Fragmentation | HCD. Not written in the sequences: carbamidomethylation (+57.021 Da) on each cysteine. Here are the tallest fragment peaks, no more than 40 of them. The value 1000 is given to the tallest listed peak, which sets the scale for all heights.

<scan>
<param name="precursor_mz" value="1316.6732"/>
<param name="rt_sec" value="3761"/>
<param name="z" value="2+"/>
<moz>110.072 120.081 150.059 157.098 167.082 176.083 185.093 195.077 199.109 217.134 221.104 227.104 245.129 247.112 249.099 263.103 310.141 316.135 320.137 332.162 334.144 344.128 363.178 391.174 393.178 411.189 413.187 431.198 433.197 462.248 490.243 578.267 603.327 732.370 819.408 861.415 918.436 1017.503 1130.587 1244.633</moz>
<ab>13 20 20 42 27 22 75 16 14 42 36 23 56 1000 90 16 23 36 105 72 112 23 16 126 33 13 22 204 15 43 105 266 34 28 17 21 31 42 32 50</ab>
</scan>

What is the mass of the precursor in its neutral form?
2631.332 Da. Working: subtract the proton mass 1.00728 from the m/z, then multiply by 2.

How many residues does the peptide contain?
It contains 25 residues.

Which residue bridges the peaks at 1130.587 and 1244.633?
Difference 114.046, in line with asparagine (N) (residue mass 114.043).

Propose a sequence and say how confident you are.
{"[-17.0265]-QHAAVLEEGVLNPETTVVAIFPSPM": "99%"}

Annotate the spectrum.
y2 247.112 | y5 578.267 | y4 431.198 | b4 391.174 | y3 334.144 | b3 320.137 | b5 490.243 | b2 249.099 | internal-PS 185.093 | internal-FPS 332.162 | internal-FP 245.129 | b12 1244.633 | a5 462.248 | internal-FP-CO 217.134 | internal-GV 157.098 | b10 1017.503 | a2 221.104 | y3-H2O 316.135 | b6 603.327 | b11 1130.587 | b9 918.436 | b7 732.370 | internal-PS-H2O 167.082 | internal-PE 227.104 | y4-H2O 413.187 | b8 861.415 | imm F 120.081 | y1 150.059 | a4 363.178 | internal-PE-CO 199.109 | imm H 110.072

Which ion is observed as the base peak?
Ion: y2. m/z: 247.112. Corresponds to the last 2 residues (PM), charge 1+.